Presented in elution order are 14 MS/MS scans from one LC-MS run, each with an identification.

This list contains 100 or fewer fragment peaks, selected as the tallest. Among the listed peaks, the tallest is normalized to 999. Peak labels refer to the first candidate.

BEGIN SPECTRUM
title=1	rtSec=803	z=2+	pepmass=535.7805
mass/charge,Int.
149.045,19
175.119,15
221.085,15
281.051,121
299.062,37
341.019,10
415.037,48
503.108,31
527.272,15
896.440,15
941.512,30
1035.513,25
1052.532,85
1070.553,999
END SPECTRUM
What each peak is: y(1) at 175.12, y(8) at 941.51, b(8) at 896.44, parent-NH3²⁺ at 527.27, parent at 1070.55
Top candidate: EASRHAIMR [90%]
Modified residues: none; Monoisotopic mass: 1069.5451 Da; Mass error: +1.3 ppm; Share of listed intensity explained: 73%

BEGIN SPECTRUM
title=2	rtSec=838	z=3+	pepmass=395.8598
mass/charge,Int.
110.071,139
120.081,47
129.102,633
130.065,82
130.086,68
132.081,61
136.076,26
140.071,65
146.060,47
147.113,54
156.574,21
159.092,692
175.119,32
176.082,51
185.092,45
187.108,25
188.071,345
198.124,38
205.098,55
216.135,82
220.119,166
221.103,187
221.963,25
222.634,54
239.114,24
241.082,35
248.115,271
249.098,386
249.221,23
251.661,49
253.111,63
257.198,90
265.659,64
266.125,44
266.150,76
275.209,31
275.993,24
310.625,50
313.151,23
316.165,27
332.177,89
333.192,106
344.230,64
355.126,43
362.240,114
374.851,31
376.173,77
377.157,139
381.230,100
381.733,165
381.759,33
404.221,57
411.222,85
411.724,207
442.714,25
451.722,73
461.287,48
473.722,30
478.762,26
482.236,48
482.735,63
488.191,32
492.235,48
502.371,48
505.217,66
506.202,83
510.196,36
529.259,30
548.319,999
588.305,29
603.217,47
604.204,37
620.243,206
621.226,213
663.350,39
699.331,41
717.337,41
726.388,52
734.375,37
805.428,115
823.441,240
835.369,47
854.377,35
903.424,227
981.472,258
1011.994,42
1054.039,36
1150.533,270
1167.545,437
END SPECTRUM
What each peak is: y(1) at 205.10, y(2) at 333.19, y(3) at 461.29, y(4) at 548.32, y(5) at 663.35, y(5)²⁺ at 332.18, y(8)²⁺ at 529.26, b(2) at 266.13, b(8) at 981.47, y(2)-NH3 at 316.17, y(3)-NH3²⁺ at 222.63, y(4)-H2O²⁺ at 265.66, y(4)-NH3²⁺ at 266.15, y(7)-NH3 at 903.42, y(7)-H2O²⁺ at 451.72, b(2)-H2O at 248.12, b(2)-NH3 at 249.10, b(3)-H2O at 376.17, b(3)-NH3 at 377.16, b(4)-H2O at 505.22, b(4)-NH3 at 506.20, b(4)-H2O²⁺ at 253.11, b(5)-H2O at 620.24, b(5)-NH3 at 621.23, b(5)-H2O²⁺ at 310.63, b(7)-H2O at 835.37, b(8)-H2O²⁺ at 482.24, b(8)-NH3²⁺ at 482.74, int. SK-H2O at 198.12, int. SK at 216.14, int. KK at 257.20, int. SKK at 344.23, int. HQED at 510.20, H immonium at 110.07, W immonium at 159.09
Top candidate: QHQEDSKKW [99%]
Modified residues: none; Monoisotopic mass: 1184.5574 Da; Mass error: +0.1 ppm; Share of listed intensity explained: 52%

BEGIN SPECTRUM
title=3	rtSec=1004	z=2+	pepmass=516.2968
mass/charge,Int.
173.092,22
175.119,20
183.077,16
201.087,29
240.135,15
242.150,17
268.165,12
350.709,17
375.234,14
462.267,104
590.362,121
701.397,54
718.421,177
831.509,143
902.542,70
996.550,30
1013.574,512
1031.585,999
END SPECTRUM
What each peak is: y(1) at 175.12, y(3) at 375.23, y(4) at 462.27, y(5) at 590.36, y(6) at 718.42, y(7) at 831.51, y(8) at 902.54, b(2) at 201.09, y(6)-NH3 at 701.40, y(6)-H2O²⁺ at 350.71, b(2)-H2O at 183.08, a(2) at 173.09, parent at 1031.59
Top candidate: EAIQKSVTR [99%]
Modified residues: none; Monoisotopic mass: 1030.5771 Da; Mass error: +1.9 ppm; Share of listed intensity explained: 75%

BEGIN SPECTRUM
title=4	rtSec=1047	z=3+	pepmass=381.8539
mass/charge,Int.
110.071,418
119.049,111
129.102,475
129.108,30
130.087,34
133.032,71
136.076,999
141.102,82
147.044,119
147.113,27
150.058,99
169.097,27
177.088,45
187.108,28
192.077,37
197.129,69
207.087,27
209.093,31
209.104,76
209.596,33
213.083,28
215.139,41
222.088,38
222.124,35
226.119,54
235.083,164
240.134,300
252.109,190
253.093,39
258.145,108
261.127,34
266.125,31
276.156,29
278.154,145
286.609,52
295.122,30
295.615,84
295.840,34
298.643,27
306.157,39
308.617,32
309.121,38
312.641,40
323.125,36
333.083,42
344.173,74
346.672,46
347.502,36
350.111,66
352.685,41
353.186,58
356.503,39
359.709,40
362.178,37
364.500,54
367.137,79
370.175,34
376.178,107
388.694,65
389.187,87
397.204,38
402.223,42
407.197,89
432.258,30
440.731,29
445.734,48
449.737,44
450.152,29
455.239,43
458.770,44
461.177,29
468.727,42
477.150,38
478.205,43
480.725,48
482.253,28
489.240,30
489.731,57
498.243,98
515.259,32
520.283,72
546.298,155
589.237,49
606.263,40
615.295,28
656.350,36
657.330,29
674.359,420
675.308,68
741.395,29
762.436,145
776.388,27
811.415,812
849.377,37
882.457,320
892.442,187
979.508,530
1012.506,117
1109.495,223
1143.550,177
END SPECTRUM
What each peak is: y(1) at 150.06, y(2) at 278.15, y(3) at 407.20, y(4) at 520.28, y(7) at 892.44, y(8)²⁺ at 515.26, b(2) at 252.11, b(3) at 367.14, b(5)²⁺ at 312.64, y(2)-NH3 at 261.13, y(3)-H2O at 389.19, b(2)-NH3 at 235.08, b(3)-NH3 at 350.11, b(4)-NH3 at 478.21, b(5)-H2O at 606.26, b(7)-NH3 at 849.38, b(8)-NH3²⁺ at 489.24, parent-NH3³⁺ at 376.18, parent at 1143.55, H immonium at 110.07
Top candidate: NHDKEIEKM [99%]
Modified residues: none; Monoisotopic mass: 1142.5390 Da; Mass error: +0.8 ppm; Share of listed intensity explained: 22%

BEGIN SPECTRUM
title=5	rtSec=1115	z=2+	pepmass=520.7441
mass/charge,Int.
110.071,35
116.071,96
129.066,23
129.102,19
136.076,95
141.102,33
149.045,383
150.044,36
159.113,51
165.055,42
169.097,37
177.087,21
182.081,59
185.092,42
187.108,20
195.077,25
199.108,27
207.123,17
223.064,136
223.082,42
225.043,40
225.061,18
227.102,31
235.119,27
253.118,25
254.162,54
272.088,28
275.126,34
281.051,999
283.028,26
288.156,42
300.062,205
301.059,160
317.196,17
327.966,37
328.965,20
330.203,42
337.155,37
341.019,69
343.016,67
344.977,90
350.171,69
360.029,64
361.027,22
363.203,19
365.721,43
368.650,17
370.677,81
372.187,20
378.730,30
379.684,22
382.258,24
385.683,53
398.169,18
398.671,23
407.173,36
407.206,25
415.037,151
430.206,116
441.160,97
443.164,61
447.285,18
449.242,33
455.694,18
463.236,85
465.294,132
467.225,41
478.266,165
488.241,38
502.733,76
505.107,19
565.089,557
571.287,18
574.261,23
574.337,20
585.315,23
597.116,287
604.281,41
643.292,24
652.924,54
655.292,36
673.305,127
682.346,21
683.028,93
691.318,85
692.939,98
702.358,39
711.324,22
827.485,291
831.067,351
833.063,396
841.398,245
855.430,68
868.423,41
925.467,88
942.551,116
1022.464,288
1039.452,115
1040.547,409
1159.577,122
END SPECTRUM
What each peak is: y(1) at 182.08, y(2) at 253.12, y(3) at 350.17, y(5) at 574.26, y(6) at 711.32, b(4) at 467.23, b(5) at 604.28, b(6) at 691.32, b(8)²⁺ at 430.21, b(6)-H2O at 673.31, b(6)-H2O²⁺ at 337.16, b(7)-H2O²⁺ at 385.68, b(8)-H2O at 841.40, H immonium at 110.07, Y immonium at 136.08
Top candidate: ETVHHSPAY [90%]
Modified residues: none; Monoisotopic mass: 1039.4723 Da; Mass error: +1.3 ppm; Share of listed intensity explained: 12%

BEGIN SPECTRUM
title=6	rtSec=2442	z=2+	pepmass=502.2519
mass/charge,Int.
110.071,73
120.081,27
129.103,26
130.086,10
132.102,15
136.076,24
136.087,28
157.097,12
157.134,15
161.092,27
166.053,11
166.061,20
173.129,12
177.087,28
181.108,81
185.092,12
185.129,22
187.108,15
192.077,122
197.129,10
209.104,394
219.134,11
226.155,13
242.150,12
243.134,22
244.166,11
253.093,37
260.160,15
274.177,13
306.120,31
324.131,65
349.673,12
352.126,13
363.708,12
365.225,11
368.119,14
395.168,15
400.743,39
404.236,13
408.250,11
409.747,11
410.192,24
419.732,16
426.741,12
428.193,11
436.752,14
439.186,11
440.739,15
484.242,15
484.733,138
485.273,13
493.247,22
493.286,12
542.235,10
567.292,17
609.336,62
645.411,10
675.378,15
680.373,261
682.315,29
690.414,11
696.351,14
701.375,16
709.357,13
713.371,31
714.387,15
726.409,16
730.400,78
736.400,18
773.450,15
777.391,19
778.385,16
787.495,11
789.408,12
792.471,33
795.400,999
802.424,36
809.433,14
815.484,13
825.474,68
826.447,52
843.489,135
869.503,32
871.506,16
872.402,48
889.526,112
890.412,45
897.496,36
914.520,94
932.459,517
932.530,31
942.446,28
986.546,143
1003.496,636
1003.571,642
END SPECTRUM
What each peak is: y(1) at 132.10, y(2) at 219.13, y(5) at 609.34, y(6) at 680.37, y(7) at 795.40, y(8) at 932.46, b(2) at 209.10, b(3) at 324.13, b(4) at 395.17, b(5) at 542.24, b(6)²⁺ at 349.67, b(8) at 872.40, y(7)-H2O at 777.39, b(3)-H2O at 306.12, b(8)-NH3²⁺ at 428.19, a(2) at 181.11, parent-H2O²⁺ at 493.25, parent at 1003.50, int. HD at 253.09, H immonium at 110.07, F immonium at 120.08
Top candidate: AHDAFRSSL [99%]
Modified residues: none; Monoisotopic mass: 1002.4883 Da; Mass error: +0.9 ppm; Share of listed intensity explained: 55%

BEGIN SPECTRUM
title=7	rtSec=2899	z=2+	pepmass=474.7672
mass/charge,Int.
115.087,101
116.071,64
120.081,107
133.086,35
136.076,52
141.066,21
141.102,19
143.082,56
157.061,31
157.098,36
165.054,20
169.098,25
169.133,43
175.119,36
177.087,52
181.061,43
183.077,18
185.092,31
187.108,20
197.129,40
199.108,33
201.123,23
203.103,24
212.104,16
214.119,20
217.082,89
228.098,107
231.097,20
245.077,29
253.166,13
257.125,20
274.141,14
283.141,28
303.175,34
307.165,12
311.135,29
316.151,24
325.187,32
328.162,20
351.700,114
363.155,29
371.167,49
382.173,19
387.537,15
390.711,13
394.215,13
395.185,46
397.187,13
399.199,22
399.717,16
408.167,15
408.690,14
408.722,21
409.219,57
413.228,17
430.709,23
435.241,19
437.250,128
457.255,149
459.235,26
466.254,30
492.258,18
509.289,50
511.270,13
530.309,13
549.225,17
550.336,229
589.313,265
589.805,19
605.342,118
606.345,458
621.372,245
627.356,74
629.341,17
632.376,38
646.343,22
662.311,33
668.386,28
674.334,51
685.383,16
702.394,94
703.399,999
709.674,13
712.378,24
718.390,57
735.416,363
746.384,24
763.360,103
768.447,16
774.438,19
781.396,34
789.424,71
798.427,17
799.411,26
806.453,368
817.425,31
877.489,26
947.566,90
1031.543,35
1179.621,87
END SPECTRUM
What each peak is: y(3) at 437.25, y(4) at 550.34, y(5) at 621.37, y(6) at 735.42, y(7) at 806.45, y(8) at 877.49, b(2) at 143.08, b(3) at 214.12, b(4) at 328.16, b(5) at 399.20, b(7) at 668.39, y(6)-NH3 at 718.39, y(7)-NH3 at 789.42, b(4)-NH3 at 311.14, b(5)-NH3 at 382.17, a(2) at 115.09, parent-NH3²⁺ at 466.25, int. AAN at 257.13, Y immonium at 136.08
Top candidate: AAANAIRVY [99%]
Modified residues: none; Monoisotopic mass: 947.5189 Da; Mass error: +1.0 ppm; Share of listed intensity explained: 29%

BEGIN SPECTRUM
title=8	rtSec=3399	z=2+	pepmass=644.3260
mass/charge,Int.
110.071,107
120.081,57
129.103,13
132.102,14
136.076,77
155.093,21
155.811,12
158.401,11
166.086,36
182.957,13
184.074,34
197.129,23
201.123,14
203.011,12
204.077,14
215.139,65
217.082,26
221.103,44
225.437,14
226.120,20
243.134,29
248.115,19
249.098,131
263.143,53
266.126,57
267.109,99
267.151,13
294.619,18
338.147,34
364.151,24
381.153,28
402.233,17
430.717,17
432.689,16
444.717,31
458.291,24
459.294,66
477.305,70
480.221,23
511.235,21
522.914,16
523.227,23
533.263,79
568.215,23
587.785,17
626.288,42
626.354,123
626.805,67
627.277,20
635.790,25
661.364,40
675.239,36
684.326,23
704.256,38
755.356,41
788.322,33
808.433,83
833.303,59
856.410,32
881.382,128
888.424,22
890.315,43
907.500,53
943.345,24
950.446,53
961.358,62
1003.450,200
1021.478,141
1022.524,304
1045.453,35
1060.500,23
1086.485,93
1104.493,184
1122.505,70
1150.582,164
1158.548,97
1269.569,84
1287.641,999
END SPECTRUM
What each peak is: y(1) at 132.10, y(6) at 661.36, y(7) at 808.43, y(8) at 907.50, y(9) at 1022.52, y(10) at 1150.58, b(2) at 266.13, b(3) at 381.15, b(4) at 480.22, b(2)-H2O at 248.12, b(2)-NH3 at 249.10, parent at 1287.64, H immonium at 110.07, F immonium at 120.08
Top candidate: HQDVFSSAQRL [99%]
Modified residues: none; Monoisotopic mass: 1286.6367 Da; Mass error: +0.5 ppm; Share of listed intensity explained: 41%

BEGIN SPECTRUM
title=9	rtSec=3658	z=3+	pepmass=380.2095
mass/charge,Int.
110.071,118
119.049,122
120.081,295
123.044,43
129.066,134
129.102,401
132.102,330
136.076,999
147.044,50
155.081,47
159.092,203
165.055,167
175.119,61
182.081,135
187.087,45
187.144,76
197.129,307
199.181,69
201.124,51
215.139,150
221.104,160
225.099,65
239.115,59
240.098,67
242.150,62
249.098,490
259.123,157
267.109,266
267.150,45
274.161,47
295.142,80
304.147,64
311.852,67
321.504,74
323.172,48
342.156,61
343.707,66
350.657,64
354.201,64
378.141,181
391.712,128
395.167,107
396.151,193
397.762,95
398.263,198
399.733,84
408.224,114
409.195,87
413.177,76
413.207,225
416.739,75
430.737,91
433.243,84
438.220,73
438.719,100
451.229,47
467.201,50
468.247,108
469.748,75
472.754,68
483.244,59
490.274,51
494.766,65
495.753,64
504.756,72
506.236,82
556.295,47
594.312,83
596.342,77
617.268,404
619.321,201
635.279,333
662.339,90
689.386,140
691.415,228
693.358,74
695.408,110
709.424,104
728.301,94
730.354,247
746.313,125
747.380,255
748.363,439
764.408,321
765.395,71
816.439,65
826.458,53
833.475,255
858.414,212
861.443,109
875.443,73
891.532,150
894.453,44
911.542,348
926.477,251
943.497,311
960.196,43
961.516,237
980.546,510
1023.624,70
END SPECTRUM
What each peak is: y(1) at 132.10, b(3) at 409.20, b(5) at 594.31, b(6)²⁺ at 354.20, y(8)-NH3²⁺ at 483.24, b(4)-NH3²⁺ at 225.10, b(6)-H2O at 689.39, b(7)-NH3²⁺ at 438.72, b(8)-NH3²⁺ at 495.75, H immonium at 110.07, W immonium at 159.09
Top candidate: RHDGKLWNL [90%]
Modified residues: none; Monoisotopic mass: 1137.6043 Da; Mass error: +2.1 ppm; Share of listed intensity explained: 9%

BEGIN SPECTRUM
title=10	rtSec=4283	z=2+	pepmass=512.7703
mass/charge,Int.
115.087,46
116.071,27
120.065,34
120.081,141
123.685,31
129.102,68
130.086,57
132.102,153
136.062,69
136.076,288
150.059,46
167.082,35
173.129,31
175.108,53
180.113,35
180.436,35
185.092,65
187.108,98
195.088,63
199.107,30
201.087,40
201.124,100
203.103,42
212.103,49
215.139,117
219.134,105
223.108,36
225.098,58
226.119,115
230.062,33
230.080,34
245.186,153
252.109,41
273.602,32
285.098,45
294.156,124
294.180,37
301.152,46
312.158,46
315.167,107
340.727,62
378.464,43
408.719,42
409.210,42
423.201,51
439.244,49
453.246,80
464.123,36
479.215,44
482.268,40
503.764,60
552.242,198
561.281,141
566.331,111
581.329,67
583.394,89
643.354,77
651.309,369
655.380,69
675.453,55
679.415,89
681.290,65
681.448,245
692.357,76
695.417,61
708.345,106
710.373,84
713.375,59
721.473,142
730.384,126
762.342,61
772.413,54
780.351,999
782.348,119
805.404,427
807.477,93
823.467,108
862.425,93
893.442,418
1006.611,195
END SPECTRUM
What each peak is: y(1) at 132.10, y(2) at 245.19, b(2) at 195.09, b(3) at 294.16, b(4) at 423.20, b(4)²⁺ at 212.10, b(5) at 552.24, b(6) at 651.31, b(7) at 780.35, b(8) at 893.44, y(6)-H2O at 713.38, b(7)-H2O at 762.34, parent-H2O²⁺ at 503.76
Top candidate: GHVEEVELI [99%]
Modified residues: none; Monoisotopic mass: 1023.5237 Da; Mass error: +2.3 ppm; Share of listed intensity explained: 34%

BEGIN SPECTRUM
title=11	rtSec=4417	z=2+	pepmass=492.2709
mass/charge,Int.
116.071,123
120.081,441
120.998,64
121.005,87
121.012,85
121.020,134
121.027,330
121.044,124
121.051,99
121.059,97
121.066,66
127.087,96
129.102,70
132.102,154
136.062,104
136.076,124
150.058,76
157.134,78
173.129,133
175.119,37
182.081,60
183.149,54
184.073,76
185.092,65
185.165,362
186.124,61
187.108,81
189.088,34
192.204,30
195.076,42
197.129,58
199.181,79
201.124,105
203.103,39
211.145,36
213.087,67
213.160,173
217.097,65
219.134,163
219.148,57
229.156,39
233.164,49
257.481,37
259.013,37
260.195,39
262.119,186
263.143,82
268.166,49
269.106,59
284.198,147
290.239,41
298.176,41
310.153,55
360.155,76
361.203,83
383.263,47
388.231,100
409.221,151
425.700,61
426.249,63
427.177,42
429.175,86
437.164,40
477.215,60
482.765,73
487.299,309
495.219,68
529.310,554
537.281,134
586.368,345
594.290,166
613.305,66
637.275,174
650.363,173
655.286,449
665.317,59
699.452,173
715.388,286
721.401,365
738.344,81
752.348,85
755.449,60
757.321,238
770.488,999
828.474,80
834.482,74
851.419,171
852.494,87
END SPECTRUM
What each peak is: y(1) at 150.06, y(2) at 263.14, b(3) at 310.15, b(4) at 409.22, b(5) at 537.28, b(6) at 650.36, b(7) at 721.40, b(7)²⁺ at 361.20, b(8) at 834.48
Top candidate: THAVQIALM [90%]
Modified residues: none; Monoisotopic mass: 982.5270 Da; Mass error: +0.3 ppm; Share of listed intensity explained: 11%

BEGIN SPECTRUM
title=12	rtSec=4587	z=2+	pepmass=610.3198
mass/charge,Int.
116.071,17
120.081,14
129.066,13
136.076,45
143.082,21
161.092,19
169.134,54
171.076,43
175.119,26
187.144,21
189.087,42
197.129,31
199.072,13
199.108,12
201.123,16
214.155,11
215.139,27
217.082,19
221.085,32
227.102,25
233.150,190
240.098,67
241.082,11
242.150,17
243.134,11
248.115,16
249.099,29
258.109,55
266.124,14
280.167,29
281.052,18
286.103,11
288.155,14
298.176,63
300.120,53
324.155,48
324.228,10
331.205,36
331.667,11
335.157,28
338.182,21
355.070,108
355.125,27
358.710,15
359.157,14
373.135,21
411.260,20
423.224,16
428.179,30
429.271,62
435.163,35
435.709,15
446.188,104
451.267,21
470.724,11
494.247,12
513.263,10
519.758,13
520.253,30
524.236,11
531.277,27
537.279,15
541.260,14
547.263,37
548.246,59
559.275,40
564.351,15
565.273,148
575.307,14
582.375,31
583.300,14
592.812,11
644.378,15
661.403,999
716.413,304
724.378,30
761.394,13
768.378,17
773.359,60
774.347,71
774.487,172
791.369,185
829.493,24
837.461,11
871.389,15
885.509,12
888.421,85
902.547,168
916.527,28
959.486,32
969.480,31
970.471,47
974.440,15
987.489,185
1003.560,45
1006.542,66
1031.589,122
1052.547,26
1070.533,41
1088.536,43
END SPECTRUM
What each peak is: y(2) at 233.15, y(4) at 429.27, b(2) at 266.12, b(5) at 565.27, b(6)²⁺ at 331.67, b(7) at 791.37, b(8) at 888.42, b(9) at 987.49, b(9)²⁺ at 494.25, b(10) at 1088.54, y(2)-H2O at 215.14, y(4)-H2O at 411.26, b(2)-H2O at 248.12, b(2)-NH3 at 249.10, b(4)-NH3 at 435.16, b(5)-H2O at 547.26, b(5)-NH3 at 548.25, b(7)-H2O at 773.36, b(7)-NH3 at 774.35, b(8)-NH3 at 871.39, b(8)-H2O²⁺ at 435.71, b(9)-H2O at 969.48, b(9)-NH3 at 970.47, b(10)-H2O at 1070.53, a(5) at 537.28, int. PVT-H2O at 280.17, int. PVT at 298.18, int. PEP at 324.16, int. PEPV at 423.22
Top candidate: QHEGLPEPVTL [99%]
Modified residues: none; Monoisotopic mass: 1218.6245 Da; Mass error: +0.5 ppm; Share of listed intensity explained: 31%
Likely co-fragmented peptide: STEQIPILYR/2 at m/z 610.34, with y(1) at 175.12, b(2) at 189.09, y(2) at 338.18, b(4) at 446.19, y(3) at 451.27, b(5) at 559.28, y(4) at 564.35, y(5) at 661.40, y(6) at 774.49, y(7) at 902.55, y(8) at 1031.59

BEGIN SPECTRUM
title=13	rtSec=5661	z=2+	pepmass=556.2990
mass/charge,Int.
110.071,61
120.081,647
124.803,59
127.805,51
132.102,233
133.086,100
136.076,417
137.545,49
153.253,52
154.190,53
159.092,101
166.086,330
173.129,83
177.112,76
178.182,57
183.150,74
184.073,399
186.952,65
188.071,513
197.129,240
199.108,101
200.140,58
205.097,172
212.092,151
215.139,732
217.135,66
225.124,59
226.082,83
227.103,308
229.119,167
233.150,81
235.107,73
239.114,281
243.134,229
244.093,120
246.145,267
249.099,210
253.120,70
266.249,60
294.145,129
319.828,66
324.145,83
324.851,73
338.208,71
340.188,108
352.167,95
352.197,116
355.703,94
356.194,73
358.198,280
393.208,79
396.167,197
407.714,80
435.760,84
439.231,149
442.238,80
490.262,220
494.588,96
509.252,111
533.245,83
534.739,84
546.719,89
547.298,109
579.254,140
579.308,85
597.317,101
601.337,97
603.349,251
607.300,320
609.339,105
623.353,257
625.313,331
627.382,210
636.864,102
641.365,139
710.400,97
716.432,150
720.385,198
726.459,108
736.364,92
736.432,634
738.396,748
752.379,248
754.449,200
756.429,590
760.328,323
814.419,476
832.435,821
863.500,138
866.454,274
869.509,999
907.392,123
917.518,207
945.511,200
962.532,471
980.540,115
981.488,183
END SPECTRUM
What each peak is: y(1) at 132.10, y(4) at 490.26, y(5) at 603.35, y(6) at 716.43, y(7) at 863.50, b(2) at 249.10, b(3) at 396.17, b(4) at 509.25, parent-H2O²⁺ at 547.30, H immonium at 110.07, F immonium at 120.08
Top candidate: (pyro)-QHFLLSDRL [85%]
Modified residues: cyclisation to pyroglutamate on the N-terminus; Monoisotopic mass: 1110.5822 Da; Mass error: +1.1 ppm; Share of listed intensity explained: 12%
Likely co-fragmented peptide: ELIERIPEL/2 at m/z 556.32, with b(2) at 243.13, y(3) at 358.20, y(5) at 627.38, b(5) at 641.37, b(6) at 754.45, y(6) at 756.43, y(7) at 869.51, b(8) at 980.54

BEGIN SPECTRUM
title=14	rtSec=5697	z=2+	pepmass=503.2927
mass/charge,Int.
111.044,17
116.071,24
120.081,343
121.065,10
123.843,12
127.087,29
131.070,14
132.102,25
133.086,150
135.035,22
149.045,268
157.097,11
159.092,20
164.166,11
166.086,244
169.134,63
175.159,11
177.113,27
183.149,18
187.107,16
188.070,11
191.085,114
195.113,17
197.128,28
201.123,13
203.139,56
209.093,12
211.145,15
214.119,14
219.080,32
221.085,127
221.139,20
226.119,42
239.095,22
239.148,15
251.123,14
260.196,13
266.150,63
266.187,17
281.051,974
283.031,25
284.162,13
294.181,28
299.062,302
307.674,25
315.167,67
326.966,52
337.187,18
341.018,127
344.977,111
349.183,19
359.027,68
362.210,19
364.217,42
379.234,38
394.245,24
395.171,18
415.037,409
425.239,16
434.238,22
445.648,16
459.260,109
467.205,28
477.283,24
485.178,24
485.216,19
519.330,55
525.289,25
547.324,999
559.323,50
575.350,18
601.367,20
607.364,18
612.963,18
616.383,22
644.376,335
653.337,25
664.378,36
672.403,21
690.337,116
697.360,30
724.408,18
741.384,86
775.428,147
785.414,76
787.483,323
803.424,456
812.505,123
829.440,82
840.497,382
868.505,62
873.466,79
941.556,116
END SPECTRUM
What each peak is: y(1) at 166.09, y(3) at 362.21, y(4) at 459.26, y(7) at 724.41, b(2) at 211.15, b(4) at 379.23, b(6) at 547.32, b(7) at 644.38, b(9) at 840.50, a(2) at 183.15, a(6) at 519.33, a(7) at 616.38, a(9) at 812.51, int. PAP at 266.15, int. PPV at 294.18, int. APPA at 337.19, int. PAPPA at 434.24, int. PPAPPV at 559.32, F immonium at 120.08
Top candidate: LPAPPAPPVF [99%]
Modified residues: none; Monoisotopic mass: 1004.5695 Da; Mass error: +1.3 ppm; Share of listed intensity explained: 35%

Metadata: The sample was sourced from Homo sapiens. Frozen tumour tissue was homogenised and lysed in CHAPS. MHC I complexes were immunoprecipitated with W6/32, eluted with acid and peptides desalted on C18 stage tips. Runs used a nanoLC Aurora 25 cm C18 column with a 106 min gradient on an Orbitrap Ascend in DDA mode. Sample details: material: primary tumor tissue (colon); clinical group: colorectal adenocarcinoma; extract: HLA class I peptides (W6/32 immunoprecipitation). Was there a digestion step? No, the peptides were measured without protease treatment. Measurements were performed with Orbitrap Ascend as the instrument.